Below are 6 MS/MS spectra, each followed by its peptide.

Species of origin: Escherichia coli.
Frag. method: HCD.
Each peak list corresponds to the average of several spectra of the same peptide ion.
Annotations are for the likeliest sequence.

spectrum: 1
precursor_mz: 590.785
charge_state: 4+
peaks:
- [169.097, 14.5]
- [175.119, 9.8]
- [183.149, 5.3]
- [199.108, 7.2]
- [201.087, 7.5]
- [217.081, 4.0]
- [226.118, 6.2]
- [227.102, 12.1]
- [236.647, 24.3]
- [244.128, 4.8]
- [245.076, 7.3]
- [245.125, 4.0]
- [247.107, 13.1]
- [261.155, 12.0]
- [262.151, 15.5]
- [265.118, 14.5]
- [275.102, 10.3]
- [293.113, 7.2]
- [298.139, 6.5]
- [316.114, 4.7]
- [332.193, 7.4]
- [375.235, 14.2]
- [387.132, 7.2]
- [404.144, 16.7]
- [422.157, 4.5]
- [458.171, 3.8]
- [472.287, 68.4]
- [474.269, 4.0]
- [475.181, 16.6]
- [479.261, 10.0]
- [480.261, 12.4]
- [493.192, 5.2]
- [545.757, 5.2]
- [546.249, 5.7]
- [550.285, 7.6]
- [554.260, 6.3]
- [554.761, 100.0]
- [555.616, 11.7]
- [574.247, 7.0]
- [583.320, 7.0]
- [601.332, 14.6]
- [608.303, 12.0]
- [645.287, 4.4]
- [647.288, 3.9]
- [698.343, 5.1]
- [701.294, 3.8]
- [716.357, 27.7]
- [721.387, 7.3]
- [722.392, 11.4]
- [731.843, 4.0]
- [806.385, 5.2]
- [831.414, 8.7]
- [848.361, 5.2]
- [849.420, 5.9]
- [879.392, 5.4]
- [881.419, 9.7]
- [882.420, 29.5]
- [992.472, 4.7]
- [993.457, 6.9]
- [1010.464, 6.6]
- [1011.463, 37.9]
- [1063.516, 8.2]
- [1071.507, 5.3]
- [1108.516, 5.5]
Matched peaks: y_1+ 175.119, y_2+ 262.151, y_3+ 375.235, y_4+ 472.287, y_4++ 236.647, y_5+ 601.332, y_6+ 716.357, y_16++ 849.420, b_2+ 293.113, b_3+ 422.157, b_4+ 493.192, b_19++ 993.457, y_2-NH3+ 245.125, y_5-H2O+ 583.320, y_6-H2O+ 698.343, b_2-H2O+ 275.102, b_3-H2O+ 404.144, b_4-H2O+ 475.181, b_5-H2O+ 574.247, b_6-H2O+ 645.287, a_2+ 265.118
Possible identities:
1. EYEAVAIGHMTAGGT[Carbamidomethyl]VDEPISR: probable
Molecular formula: C100H158N28O36S
Monoisotopic mass: 2359.1114 Da
Source protein: Ribosomal large subunit pseudouridine synthase D (rluD, P33643)
Protein positions: 170-191
Organism: Escherichia coli

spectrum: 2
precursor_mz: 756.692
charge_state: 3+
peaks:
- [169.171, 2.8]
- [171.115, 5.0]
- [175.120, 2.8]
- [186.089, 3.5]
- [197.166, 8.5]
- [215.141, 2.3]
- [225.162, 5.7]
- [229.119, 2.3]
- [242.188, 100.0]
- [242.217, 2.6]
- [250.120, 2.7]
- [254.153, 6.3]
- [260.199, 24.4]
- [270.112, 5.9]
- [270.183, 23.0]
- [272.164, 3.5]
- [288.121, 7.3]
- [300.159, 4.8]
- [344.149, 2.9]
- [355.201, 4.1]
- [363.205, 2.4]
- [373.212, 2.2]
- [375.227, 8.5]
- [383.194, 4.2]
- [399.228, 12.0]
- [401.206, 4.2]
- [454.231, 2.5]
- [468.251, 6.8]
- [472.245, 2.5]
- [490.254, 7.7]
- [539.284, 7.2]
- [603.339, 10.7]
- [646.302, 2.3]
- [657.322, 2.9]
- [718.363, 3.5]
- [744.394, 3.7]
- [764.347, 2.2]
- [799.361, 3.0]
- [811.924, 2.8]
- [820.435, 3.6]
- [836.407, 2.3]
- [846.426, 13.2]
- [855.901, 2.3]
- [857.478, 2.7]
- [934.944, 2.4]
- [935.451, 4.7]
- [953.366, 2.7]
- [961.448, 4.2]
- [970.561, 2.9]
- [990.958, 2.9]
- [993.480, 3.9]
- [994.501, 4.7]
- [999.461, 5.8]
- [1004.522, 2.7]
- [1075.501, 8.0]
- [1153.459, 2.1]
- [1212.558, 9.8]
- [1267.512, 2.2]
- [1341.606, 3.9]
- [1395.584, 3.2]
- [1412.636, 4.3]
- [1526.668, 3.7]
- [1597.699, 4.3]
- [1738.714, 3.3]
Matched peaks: y_2+ 260.199, y_3+ 375.227, y_4+ 490.254, y_5+ 603.339, y_6+ 718.363, y_8+ 846.426, y_9+ 961.448, y_10+ 1075.501, y_11+ 1212.558, y_12+ 1341.606, y_13+ 1412.636, y_14+ 1526.668, y_15+ 1597.699, y_15++ 799.361, y_16++ 855.901, y_18++ 934.944, y_19++ 999.461, y_2-H2O+ 242.188, y_4-H2O+ 472.245, y_19-NH3++ 990.958, internal SAI-H2O 254.153, internal ESA-H2O 270.112, internal SAI 272.164, internal ESA 288.121, internal ADI 300.159, internal DID 344.149, internal LESA 401.206, y_18++ 13C 935.451
Possible identities:
1. [Carboxymethyl]-VLESAIANAEHNDGADIDDLK: confident
Molecular formula: C94H150N26O39
Monoisotopic mass: 2267.0553 Da
Source protein: Large ribosomal subunit protein uL22 (rplV, P61175)
Protein positions: 50-70
Organism: Escherichia coli

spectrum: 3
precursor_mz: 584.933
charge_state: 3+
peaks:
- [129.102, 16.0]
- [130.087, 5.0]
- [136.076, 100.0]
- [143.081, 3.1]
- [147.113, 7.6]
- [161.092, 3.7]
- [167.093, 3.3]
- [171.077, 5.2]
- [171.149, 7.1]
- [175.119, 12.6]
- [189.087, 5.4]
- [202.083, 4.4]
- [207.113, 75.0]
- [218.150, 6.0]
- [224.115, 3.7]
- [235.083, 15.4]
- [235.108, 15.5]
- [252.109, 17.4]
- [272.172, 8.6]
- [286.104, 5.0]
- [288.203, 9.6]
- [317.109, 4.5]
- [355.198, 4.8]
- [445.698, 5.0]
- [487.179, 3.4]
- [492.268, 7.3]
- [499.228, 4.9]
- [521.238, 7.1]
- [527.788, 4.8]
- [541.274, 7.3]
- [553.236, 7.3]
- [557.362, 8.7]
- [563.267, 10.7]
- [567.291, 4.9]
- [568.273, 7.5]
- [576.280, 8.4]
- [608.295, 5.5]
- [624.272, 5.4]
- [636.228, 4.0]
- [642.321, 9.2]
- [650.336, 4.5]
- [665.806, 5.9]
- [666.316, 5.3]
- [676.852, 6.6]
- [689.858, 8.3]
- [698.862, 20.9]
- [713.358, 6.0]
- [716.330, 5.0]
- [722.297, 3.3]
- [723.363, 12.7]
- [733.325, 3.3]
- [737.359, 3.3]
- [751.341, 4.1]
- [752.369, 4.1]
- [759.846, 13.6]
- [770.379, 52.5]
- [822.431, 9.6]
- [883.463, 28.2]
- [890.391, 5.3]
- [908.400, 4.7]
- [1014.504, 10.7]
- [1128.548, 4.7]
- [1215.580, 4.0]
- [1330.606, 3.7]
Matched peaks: y_1+ 147.113, y_2+ 218.150, y_4+ 541.274, y_5+ 642.321, y_6+ 713.358, y_7+ 770.379, y_8+ 883.463, y_9+ 1014.504, y_10+ 1128.548, y_11+ 1215.580, y_11++ 608.295, y_12+ 1330.606, y_12++ 665.806, y_13++ 716.330, y_14++ 759.846, b_2+ 235.108, y_1-H2O+ 129.102, y_1-NH3+ 130.087, y_7-H2O+ 752.369, y_14-NH3++ 751.341, a_2+ 207.113, internal ST-CO 161.092, internal ST-H2O 171.077, internal ST 189.087, internal SN 202.083, internal DSN 317.109, imm. Y 136.076, y_12++ 13C 666.316
Possible identities:
1. AYSTDSNMLGATH[Carbamidomethyl]EAK: probable
2. AYSTDSNMLGATHE[Carbamidomethyl]AK: unlikely
Same sequence; the site is what is uncertain.
Molecular formula: C72H113N21O28S
Monoisotopic mass: 1751.7785 Da
Source protein: Argininosuccinate synthase (argG, P0A6E4)
Protein positions: 190-205
Organism: Escherichia coli

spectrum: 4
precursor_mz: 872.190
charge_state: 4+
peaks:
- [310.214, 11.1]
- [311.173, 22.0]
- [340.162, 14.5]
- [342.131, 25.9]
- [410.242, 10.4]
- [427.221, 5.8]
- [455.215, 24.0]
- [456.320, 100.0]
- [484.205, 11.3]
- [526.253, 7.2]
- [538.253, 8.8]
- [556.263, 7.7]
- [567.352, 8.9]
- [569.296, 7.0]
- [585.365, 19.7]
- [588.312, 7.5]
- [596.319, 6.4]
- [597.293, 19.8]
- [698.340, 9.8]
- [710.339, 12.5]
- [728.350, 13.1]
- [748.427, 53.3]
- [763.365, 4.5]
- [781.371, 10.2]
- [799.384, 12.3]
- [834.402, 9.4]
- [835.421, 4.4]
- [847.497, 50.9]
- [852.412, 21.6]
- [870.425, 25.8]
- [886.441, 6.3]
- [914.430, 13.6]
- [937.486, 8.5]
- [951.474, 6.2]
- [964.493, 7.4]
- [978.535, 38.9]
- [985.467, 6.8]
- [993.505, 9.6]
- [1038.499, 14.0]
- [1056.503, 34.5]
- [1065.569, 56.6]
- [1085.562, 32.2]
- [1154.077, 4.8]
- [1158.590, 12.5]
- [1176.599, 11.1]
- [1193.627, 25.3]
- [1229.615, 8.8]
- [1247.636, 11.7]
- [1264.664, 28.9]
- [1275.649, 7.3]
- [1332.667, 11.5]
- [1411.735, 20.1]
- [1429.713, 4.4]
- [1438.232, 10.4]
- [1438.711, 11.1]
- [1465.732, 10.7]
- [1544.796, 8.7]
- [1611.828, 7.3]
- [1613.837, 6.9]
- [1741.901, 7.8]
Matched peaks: y_4+ 456.320, y_5+ 585.365, y_6+ 748.427, y_7+ 847.497, y_8+ 978.535, y_9+ 1065.569, y_10+ 1193.627, y_11+ 1264.664, y_12+ 1411.735, b_5+ 596.319, b_17++ 964.493, y_5-H2O+ 567.352, y_10-NH3+ 1176.599, y_10-H2O++ 588.312, y_11-NH3+ 1247.636, internal PLV 310.214, internal PVN 311.173, internal PNQ 340.162, internal PVNV 410.242
Possible identities:
1. WPVNVGPLNPHLYTPNQM[Oxidation]FAQSMVYEPLVK: probable
Molecular formula: C162H241N39O43S2
Monoisotopic mass: 3484.7312 Da
Source protein: Nickel-binding periplasmic protein (nikA, P33590)
Protein positions: 32-61
Organism: Escherichia coli

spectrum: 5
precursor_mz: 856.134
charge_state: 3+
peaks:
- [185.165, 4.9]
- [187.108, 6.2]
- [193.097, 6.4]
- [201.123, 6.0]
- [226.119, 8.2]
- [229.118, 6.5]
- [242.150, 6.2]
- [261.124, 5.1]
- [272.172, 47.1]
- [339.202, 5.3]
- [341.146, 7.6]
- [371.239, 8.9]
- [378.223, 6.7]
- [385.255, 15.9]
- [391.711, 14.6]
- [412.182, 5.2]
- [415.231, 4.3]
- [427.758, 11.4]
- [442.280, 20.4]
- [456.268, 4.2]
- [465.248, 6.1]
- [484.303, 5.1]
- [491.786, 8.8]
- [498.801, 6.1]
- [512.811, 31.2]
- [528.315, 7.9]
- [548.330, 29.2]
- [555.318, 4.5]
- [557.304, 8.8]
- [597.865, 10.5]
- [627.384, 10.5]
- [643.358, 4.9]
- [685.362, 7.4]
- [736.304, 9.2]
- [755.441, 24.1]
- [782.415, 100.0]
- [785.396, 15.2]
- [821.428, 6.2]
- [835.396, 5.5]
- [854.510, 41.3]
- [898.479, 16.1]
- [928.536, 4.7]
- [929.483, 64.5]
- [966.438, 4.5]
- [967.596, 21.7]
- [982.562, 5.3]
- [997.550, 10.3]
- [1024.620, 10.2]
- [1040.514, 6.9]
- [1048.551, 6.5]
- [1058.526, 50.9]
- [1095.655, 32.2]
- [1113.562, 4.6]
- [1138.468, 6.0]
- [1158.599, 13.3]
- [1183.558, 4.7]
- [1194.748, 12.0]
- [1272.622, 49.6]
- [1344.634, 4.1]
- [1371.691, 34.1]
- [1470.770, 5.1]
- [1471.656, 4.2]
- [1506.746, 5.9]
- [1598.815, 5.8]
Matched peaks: y_2+ 272.172, y_3+ 371.239, y_4+ 442.280, y_5+ 557.304, y_6+ 685.362, y_7+ 782.415, y_7++ 391.711, y_8+ 929.483, y_8++ 465.248, y_9+ 1058.526, y_11+ 1272.622, y_12+ 1371.691, y_13+ 1470.770, y_15+ 1598.815, y_9-H2O+ 1040.514, internal VE-CO 201.123, internal PQ 226.119, internal VE 229.118, internal IGA 242.150, internal PQD 341.146, internal PQDA 412.182
Possible identities:
1. ATGK[Carboxymethyl]IVQVIGAVVDVEFPQDAVPR: confident
Molecular formula: C115H188N30O36
Monoisotopic mass: 2565.3803 Da
Source protein: ATP synthase subunit beta (atpD, P0ABB4)
Protein positions: 2-25
Organism: Escherichia coli

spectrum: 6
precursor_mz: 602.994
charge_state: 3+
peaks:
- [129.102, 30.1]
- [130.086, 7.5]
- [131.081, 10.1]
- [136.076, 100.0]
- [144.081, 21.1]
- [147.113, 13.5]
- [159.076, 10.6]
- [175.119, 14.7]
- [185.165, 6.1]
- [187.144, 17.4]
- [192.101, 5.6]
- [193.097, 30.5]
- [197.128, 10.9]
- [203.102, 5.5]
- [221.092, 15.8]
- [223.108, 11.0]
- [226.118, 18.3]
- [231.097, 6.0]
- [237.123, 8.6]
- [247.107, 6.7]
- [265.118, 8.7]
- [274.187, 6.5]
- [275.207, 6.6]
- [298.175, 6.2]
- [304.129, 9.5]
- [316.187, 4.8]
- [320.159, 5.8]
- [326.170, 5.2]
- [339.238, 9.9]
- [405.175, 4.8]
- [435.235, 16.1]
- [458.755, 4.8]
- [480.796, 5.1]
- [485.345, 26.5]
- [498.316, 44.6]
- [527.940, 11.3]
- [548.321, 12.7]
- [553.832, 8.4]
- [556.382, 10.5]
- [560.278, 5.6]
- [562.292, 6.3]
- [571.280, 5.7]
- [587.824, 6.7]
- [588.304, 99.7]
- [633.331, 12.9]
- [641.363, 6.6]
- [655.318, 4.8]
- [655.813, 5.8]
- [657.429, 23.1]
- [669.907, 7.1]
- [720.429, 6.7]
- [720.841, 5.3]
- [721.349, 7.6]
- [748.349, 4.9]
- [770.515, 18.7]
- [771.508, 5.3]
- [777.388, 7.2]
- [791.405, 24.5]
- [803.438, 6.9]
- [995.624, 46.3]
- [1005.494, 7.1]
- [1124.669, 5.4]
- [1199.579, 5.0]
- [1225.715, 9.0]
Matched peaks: y_1+ 147.113, y_2+ 275.207, y_4+ 485.345, y_5+ 556.382, y_6+ 657.429, y_7+ 770.515, y_9+ 995.624, y_9++ 498.316, y_10+ 1124.669, b_2+ 159.076, y_1-H2O+ 129.102, y_1-NH3+ 130.086, y_10-H2O++ 553.832, b_3-H2O+ 304.129, b_4-H2O+ 405.175, b_7-CH4SO+ 748.349, a_2+ 131.081, internal PLK 339.238, imm. Y 136.076, y_7+ 13C 771.508
Possible identities:
1. ASYTLM[Oxidation]EPQLTAPLKK: confident
Molecular formula: C81H135N19O25S
Monoisotopic mass: 1805.9597 Da